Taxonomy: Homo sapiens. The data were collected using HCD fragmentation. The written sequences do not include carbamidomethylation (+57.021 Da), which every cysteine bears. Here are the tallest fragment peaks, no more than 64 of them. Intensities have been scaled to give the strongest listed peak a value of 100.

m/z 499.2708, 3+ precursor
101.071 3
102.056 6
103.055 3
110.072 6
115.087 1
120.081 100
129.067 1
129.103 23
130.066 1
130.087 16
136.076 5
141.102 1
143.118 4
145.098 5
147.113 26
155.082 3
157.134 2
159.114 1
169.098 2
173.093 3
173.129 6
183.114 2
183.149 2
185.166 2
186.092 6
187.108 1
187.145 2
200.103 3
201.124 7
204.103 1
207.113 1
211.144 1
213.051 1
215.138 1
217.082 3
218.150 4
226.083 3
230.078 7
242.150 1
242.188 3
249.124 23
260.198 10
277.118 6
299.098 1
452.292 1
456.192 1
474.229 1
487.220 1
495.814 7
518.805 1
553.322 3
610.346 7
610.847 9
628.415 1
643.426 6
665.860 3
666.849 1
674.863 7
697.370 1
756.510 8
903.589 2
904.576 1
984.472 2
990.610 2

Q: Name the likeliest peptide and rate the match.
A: FENDSFLQRVIK, 0.99

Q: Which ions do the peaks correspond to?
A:
Imm-F: 120.081
y(1): 147.113
y(1)-H2O: 129.103
a(2): 249.124
y(1)-NH3: 130.087
y(2): 260.198
y(10)^2+ isotope: 610.847
y(6): 756.510
y(11)^2+: 674.863
int ND: 230.078
y(8)^2+: 495.814
y(10)^2+: 610.346
b(2): 277.118
y(5): 643.426
Imm-E: 102.056
y(11)-H2O^2+: 665.860
y(9)^2+: 553.322
Imm-Q: 101.071
y(2)-H2O: 242.188
y(7): 903.589
y(8): 990.610
y(7)^2+: 452.292
int LQ: 242.150

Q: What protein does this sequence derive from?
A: UDP-glucuronosyltransferase 1A1 (UGT1A1, P22309), residues 100 to 111.

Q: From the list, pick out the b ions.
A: b2.

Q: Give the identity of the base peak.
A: mz=120.081; ion=Imm-F; description=the immonium ion of phenylalanine